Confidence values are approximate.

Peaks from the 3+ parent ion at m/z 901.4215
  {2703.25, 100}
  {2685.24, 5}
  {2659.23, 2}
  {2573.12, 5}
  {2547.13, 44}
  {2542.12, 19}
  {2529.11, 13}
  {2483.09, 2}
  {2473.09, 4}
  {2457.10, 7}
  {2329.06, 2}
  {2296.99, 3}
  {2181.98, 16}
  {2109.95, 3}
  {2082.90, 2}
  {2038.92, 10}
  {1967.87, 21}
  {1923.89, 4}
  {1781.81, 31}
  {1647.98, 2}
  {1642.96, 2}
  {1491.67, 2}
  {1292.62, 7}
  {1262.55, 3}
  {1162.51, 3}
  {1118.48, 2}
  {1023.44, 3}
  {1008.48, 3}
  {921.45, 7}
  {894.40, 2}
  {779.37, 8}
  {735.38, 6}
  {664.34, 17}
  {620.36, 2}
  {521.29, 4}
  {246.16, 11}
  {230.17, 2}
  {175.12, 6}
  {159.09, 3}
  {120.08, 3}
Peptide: [TMTpro]-TDVDADSWSEIREDDAAFEAR - almost certain, 99%
Mods: a TMTpro tag on the N-terminus | Chemical formula: C108[13C]7H173N29[15N]2O44 | Mass error: -0.1 ppm | Order not fixed by the main ion series: A5-D6, W8-E10, I11-R12, A17-E19
Interpreted peaks: 120.08 F immonium, 159.09 W immonium, 175.12 y1, 246.16 y2, 521.29 b2, 620.36 b3, 664.34 y6, 735.38 b4, 779.37 y7, 894.40 y8, 921.45 b6, 1008.48 b7, 1023.44 y9, 1162.51 y10-NH3, 1292.62 y11, 1491.67 y13-NH3, 1781.81 y15, 1923.89 b14, 1967.87 y17, 2038.92 b15, 2082.90 y18, 2109.95 b16, 2181.98 y19, 2296.99 y20, 2457.10 b19

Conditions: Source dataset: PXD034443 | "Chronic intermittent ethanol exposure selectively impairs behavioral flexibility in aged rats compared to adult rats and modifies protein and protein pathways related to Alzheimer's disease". The biological material was derived from Rattus norvegicus. The sample: material: hippocampus; time: young adult (8 weeks old at start); tmt mix: ethanol gavage and water gavage rats; fraction: 1. Digestion enzyme: trypsin. Instrument | Q Exactive HF.